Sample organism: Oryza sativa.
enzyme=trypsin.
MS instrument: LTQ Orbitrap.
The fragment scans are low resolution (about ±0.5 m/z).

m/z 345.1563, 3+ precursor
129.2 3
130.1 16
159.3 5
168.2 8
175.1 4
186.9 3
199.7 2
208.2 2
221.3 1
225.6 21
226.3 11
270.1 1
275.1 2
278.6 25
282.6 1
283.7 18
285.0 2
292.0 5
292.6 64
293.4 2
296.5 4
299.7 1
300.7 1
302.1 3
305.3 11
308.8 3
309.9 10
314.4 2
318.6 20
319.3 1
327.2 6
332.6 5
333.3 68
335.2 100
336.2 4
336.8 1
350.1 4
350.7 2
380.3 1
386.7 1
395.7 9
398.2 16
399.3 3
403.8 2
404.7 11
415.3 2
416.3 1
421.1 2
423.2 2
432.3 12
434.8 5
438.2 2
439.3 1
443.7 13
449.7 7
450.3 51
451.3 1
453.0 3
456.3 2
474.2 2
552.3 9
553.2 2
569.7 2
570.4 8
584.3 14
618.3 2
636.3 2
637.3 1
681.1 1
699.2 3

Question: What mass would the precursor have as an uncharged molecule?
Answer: 1032.447 Da, where the mass equals 3 times (m/z − 1.00728).

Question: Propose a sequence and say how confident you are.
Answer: KPGDWDC[Carbamidomethyl]R (confidence 99%)

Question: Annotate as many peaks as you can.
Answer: 175.1 y(1), 335.2 y(2), 168.2 y(2)++, 450.3 y(3), 225.6 y(3)++, 636.3 y(4), 318.6 y(4)++, 404.7 y(6)++, 226.3 b(2), 398.2 b(4), 199.7 b(4)++, 584.3 b(5), 292.6 b(5)++, 699.2 b(6), 350.1 b(6)++, 432.3 y(3)-H2O, 618.3 y(4)-H2O, 309.9 y(4)-H2O++, 395.7 y(6)-H2O++, 283.7 b(5)-H2O++, 399.3 b(4) M+1, 451.3 y(3) M+1, 637.3 y(4) M+1

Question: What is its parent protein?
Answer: Os02g0203700 protein (Os02g0203700, A3A4B0), residues 4 to 11 (other genes whose proteins hold it: 1).

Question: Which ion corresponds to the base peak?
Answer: It is y(2) at m/z 335.2: the last 2 residues (CR), charge 1+.

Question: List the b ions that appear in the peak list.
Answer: b2, b4, b5 and b6.

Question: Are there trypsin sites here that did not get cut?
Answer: The peptide contains none.